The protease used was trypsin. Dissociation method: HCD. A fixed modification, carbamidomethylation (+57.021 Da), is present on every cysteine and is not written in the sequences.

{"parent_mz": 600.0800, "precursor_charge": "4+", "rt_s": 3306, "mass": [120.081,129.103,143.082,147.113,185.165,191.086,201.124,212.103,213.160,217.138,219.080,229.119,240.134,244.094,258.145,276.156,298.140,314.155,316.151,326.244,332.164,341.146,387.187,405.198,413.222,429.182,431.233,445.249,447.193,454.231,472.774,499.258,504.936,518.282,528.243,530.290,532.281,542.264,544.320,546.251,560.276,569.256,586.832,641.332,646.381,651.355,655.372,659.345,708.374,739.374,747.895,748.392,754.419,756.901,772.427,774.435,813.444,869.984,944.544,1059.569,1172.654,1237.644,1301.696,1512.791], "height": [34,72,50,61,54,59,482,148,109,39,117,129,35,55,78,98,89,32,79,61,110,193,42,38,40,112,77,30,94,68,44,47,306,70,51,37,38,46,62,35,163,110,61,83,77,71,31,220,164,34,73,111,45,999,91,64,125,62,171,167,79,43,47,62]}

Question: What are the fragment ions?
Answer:
y1: 147.113
y2: 276.156
y3: 405.198
y4: 518.282
y5: 646.381
y6: 774.435
y8: 944.544
y8++: 472.774
y9: 1059.569
y9++: 530.290
y10: 1172.654
y10++: 586.832
y11: 1301.696
y11++: 651.355
y12++: 708.374
y13: 1512.791
y13++: 756.901
y13+++: 504.936
y14++: 813.444
y15++: 869.984
b2: 229.119
b3: 316.151
b4: 447.193
b5: 560.276
b6: 659.345
b7: 772.427
y1-H2O: 129.103
y2-H2O: 258.145
y3-H2O: 387.187
y13-H2O++: 747.895
y13-NH3++: 748.392
b3-H2O: 298.140
b4-H2O: 429.182
b5-H2O: 542.264
b6-H2O: 641.332
b7-H2O: 754.419
a2: 201.124
a5: 532.281
internal-IV-CO: 185.165
internal-SM-CO: 191.086
internal-PN: 212.103
internal-IV: 213.160
internal-SM: 219.080
internal-NE: 244.094
internal-LSM-H2O: 314.155
internal-IVL: 326.244
internal-LSM: 332.164
internal-PNE: 341.146
internal-SMIV: 431.233
internal-LSMI: 445.249
internal-LPNE: 454.231
internal-PNEID: 569.256

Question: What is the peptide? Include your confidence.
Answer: DLSMIVLLPNEIDGLQKLEEK (prob. 99%)